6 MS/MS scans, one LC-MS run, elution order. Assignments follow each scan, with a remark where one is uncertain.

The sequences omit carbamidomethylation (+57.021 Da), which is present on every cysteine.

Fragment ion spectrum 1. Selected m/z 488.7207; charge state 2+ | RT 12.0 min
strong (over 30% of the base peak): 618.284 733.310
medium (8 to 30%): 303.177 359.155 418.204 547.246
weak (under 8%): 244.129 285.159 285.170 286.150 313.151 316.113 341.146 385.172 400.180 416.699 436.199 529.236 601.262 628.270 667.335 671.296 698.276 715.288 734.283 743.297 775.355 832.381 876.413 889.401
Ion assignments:
ion	m/z
y2-NH3	286.150
y2	303.177
internal AED	316.113
b3-H2O	341.146
b3	359.155
y3	418.204
y4-H2O	529.236
y4	547.246
y5-NH3	601.262
y5	618.284
Peptide matches: {"QETAEDQR": 0.30, "QETEADQR": 0.20}
The peaks leave doubt about the order of one residue pair.

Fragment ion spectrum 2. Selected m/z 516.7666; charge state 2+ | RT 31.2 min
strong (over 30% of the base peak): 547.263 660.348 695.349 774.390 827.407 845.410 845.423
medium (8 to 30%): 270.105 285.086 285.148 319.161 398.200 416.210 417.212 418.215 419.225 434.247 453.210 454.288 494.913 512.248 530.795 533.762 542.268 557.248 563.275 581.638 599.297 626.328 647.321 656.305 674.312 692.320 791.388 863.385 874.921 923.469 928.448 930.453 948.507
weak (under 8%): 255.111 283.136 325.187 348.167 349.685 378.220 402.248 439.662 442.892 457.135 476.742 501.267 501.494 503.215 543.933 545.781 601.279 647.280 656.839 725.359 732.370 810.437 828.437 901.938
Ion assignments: none made
Peptide matches: unassigned

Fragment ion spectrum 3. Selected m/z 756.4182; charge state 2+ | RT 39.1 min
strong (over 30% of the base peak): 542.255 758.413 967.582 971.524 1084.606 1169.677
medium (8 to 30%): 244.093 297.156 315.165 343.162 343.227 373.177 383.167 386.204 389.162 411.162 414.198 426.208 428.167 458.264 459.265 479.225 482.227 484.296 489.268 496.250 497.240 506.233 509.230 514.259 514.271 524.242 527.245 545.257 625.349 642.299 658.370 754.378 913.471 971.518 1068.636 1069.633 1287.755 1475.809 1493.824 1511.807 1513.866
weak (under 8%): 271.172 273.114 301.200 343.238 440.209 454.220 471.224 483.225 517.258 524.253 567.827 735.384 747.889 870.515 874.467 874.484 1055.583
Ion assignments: none made
Peptide matches: no peptide assigned

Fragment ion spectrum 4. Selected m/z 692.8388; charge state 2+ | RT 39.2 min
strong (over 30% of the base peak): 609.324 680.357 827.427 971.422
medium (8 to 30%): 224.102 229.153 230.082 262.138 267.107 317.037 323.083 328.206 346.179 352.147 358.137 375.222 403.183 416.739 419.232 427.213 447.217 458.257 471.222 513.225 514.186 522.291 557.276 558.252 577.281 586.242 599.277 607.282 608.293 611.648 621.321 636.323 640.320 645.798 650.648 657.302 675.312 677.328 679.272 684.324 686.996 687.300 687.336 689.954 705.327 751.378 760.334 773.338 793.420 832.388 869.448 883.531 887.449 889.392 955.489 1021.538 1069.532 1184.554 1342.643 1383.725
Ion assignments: none made
Peptide matches: no confident match

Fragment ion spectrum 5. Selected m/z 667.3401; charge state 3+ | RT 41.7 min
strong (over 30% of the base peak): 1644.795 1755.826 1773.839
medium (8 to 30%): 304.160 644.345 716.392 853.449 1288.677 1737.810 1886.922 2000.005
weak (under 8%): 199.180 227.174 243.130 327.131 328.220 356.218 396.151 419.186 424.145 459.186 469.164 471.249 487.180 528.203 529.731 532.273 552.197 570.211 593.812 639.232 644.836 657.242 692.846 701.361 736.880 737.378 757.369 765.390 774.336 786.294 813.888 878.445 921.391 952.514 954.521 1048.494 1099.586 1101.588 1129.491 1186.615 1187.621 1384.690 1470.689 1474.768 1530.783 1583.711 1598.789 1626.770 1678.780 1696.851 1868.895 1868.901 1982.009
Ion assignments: none made
Peptide matches: unassigned

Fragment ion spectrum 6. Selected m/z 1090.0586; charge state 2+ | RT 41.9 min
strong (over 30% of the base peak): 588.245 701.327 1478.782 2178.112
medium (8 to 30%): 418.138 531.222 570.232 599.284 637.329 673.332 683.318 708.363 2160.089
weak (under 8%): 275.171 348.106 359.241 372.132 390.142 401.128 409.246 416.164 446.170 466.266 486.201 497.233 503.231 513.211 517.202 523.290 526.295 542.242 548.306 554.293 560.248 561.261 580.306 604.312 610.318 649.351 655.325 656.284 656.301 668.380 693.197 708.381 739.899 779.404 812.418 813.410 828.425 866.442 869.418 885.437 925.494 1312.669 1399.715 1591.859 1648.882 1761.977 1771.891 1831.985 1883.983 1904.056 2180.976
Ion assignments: none made
Peptide matches: no reliable match

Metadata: In terms of species, the sample is from Caulobacter vibrioides NA1000. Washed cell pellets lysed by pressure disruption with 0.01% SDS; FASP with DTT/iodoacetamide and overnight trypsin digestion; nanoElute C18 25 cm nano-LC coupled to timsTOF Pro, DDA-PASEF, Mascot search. Sample details: strain: NA1000; material: whole cells. Protein digestion was performed with trypsin. Instrument of acquisition: timsTOF Pro.